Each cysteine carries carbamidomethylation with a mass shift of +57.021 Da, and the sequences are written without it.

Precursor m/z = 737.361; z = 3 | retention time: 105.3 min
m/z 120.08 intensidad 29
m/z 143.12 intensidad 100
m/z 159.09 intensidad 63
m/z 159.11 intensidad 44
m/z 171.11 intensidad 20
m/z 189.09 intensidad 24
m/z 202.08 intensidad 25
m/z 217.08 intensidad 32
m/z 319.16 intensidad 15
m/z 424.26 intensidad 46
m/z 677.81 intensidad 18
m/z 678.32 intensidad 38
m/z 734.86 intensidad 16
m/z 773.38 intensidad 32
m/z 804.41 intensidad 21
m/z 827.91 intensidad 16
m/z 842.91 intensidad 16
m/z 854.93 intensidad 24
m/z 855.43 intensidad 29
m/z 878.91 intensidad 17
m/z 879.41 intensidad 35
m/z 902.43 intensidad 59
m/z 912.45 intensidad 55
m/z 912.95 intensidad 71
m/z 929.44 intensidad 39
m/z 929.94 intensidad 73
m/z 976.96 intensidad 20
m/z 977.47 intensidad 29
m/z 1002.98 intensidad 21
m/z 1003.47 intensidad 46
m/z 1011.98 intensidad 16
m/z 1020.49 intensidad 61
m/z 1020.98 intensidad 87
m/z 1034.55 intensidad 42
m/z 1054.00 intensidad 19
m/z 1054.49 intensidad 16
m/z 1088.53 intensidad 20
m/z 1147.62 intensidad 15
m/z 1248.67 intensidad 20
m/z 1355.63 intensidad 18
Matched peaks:
143.12,a2
1020.98,y18 2+ isotope
912.95,y16 2+ isotope
1020.49,y18 2+
902.43,y8
912.45,y16 2+
424.26,y4
1034.55,y9
217.08,internal-SE
773.38,y7
120.08,F immonium
855.43,y15 2+ isotope
189.09,internal-SE-CO
854.93,y15 2+
804.41,y14 2+
171.11,b2
976.96,y17 2+
1248.67,y11
1011.98,y18-NH3 2+
1147.62,y10
Possible peptides:
* GLSEDTTEETLK[+4.0251]ESFDGSVR[+6.0201] (confident)
Modifications: a SILAC label on K12 and a heavy SILAC label on R20 | Formula: C85[13C]6H142[2H]4N24O39 | Theoretical neutral mass: 2209.0631 Da | Matched intensity: 58% | Bonds covered: 11 of 19 | Protein: Nucleolin (NCL, P19338) | Taxon: Homo sapiens | Order not fixed by the main ion series: G1-L2, T7-E9, S14-D16, G17-R20

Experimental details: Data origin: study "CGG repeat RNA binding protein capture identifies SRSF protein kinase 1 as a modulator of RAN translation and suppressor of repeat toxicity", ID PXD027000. Sample source (organism): Homo sapiens. Cleavage enzyme: trypsin. MS2 spectra: HCD, acquired on Orbitrap Fusion.